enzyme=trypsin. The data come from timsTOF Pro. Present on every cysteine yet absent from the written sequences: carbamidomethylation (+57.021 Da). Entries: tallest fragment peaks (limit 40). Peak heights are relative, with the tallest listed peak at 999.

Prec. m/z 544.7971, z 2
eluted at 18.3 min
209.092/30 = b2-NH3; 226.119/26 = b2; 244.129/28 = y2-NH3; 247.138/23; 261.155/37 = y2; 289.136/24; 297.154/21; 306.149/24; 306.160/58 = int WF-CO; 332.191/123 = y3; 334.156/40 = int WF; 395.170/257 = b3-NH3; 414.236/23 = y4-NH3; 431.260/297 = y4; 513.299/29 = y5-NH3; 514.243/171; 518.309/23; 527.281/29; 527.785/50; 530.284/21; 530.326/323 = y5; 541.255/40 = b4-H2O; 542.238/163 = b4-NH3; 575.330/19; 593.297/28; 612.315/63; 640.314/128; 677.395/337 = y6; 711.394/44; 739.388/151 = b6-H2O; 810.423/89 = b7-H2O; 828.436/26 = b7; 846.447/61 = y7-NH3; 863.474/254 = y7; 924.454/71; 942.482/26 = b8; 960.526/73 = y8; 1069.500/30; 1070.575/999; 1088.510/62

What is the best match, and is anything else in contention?
QPWFVVANK, 0.99

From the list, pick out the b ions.
b2, b7 and b8.

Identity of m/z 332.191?
The peak at m/z 332.191 is the ion y3, which here means the last 3 residues (ANK), charge 1+.